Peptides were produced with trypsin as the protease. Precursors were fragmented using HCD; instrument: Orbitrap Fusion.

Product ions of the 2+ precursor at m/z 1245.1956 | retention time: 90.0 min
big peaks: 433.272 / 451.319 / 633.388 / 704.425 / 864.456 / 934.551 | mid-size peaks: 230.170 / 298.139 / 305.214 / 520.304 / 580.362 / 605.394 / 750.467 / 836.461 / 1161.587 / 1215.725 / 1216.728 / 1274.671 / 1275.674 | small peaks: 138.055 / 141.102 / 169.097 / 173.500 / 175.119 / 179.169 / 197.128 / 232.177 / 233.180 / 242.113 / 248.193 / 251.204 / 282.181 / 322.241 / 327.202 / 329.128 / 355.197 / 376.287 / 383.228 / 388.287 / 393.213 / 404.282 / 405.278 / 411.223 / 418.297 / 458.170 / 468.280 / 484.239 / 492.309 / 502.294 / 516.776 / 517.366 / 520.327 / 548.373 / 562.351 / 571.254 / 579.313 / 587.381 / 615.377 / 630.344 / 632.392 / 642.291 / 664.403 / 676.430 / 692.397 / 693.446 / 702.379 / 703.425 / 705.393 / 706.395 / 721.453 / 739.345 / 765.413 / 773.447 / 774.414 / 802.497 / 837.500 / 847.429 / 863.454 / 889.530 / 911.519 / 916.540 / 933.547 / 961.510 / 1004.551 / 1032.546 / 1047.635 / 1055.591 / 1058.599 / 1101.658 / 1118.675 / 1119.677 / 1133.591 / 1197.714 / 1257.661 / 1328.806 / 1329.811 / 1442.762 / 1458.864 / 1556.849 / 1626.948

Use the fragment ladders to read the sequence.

In neutral form, the 2+ precursor at m/z 1245.1956 has a mass of 2488.377 Da.

Reading the y ions from the C-terminus, with water plus a proton (19.018) as the start:
y1 451.319: +432.301 = K(+304.21)
y2 580.362: +129.043 = E
y3 693.446: +113.084 = L/I
y4 750.467: +57.021 = G
y5 837.500: +87.033 = S
y6 934.551: +97.051 = P
y7 1047.635: +113.084 = L/I
y8 1118.675: +71.040 = A
y9 1215.725: +97.050 = P
y10 1328.806: +113.081 = L/I
From the end of the y ladder to the whole peptide (MH+): 1160.58 = an unresolved gap

b series, reading in from the N-terminus, initial value a proton (1.007):
b1 433.272: +432.265 = Q with the terminal +304.21
b2 520.304: +87.032 = S
b3 633.388: +113.084 = L/I
b4 704.425: +71.037 = A
b5 864.456: +160.031 = C(+57.02)
b6 961.510: +97.054 = P
b7 1032.546: +71.036 = A
b8 1161.587: +129.041 = E
b9 1274.671: +113.084 = L/I
b11 1442.762: +168.091 = a gap (could be A + P, in either order)

The peptide assignment is [TMTpro]-QSLAC[Carbamidomethyl]PAELPALPSGLEK[TMTpro], for which the calculated mass is 2488.386 Da. Caveat: nothing in these steps tells L from I.

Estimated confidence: firm, 99%
Ions assigned: {"internal-PA-CO": 141.10, "internal-PA": 169.10, "internal-PSG": 242.11, "internal-LPA": 282.18, "internal-PAE": 298.14, "cleaved tag": 305.21, "internal-AC[Carbamidomethyl]P": 329.13, "internal-LPSG": 355.20, "a1": 405.28, "internal-PAEL": 411.22, "b1": 433.27, "y1": 451.32, "internal-C[Carbamidomethyl]PAE": 458.17, "internal-PSGLE": 484.24, "a2": 492.31, "b2-H2O": 502.29, "b2": 520.30, "y2-H2O": 562.35, "internal-PAELPA": 579.31, "y2": 580.36, "a3": 605.39, "b3-H2O": 615.38, "b3": 633.39, "a4": 676.43, "y3": 693.45, "b4": 704.43, "y4": 750.47, "a5": 836.46, "y5": 837.50, "b5-NH3": 847.43, "b5": 864.46, "y6-H2O": 916.54, "y6": 934.55, "b6": 961.51, "a7": 1004.55, "b7": 1032.55, "y7": 1047.64, "y8": 1118.68, "y8 iso1": 1119.68, "a8": 1133.59, "b8": 1161.59, "y9-H2O": 1197.71, "y9": 1215.73, "y9 iso1": 1216.73, "b9": 1274.67, "b9 iso1": 1275.67, "y10": 1328.81, "y10 iso1": 1329.81, "b11": 1442.76}